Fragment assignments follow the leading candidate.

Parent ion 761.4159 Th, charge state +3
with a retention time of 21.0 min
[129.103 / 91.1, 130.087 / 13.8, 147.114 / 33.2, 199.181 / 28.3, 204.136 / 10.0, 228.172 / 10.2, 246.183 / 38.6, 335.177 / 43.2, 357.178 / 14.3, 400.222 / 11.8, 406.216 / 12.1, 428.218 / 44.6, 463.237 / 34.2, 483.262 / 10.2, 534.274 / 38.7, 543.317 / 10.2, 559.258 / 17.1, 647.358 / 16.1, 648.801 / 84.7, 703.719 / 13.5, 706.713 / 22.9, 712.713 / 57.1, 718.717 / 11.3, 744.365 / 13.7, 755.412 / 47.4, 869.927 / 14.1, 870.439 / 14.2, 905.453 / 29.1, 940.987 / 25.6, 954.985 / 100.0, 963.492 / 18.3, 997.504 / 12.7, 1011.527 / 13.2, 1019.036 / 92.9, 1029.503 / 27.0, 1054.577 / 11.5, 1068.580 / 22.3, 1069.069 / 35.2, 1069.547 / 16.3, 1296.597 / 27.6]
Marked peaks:
* 129.103 = y1-H2O
* 130.087 = y1-NH3
* 147.114 = y1
* 228.172 = y2-H2O
* 246.183 = y2
* 357.178 = int QEV
* 428.218 = int AQEV
* 755.412 = parent-H2O+++
* 869.927 = b16++
* 905.453 = b17++
* 954.985 = b18++
* 1011.527 = b10
* 1019.036 = b19++
* 1069.069 = y19-NH3++
Possible identities:
1. AGGERAQEVLNQAREEAVKVK, 90%
Mods: none
Theoretical neutral mass: 2281.2139 Da
Bond coverage: 6 of 20
Protein match: ATP synthase subunit b (atpF, A0A8S0X330)
Position in protein: 84-104
Protein's organism: Acididesulfobacillus acetoxydans
Observed mass: 2281.226 Da
Order not fixed by the main ion series: A1-L10, N11-E16

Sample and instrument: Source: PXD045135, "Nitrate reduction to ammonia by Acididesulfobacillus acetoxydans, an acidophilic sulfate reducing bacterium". Taxon: Acididesulfobacillus acetoxydans. The sample: strain: DSM 29876; material: cells; medium: anoxic basal medium with glycerol and yeast extract; time: mid-exponential phase; treatment: sulfate as electron acceptor (20 mM sulfate). The enzyme used for digestion was trypsin. Instrument used: Orbitrap Exploris 480. Fragmentation used: HCD.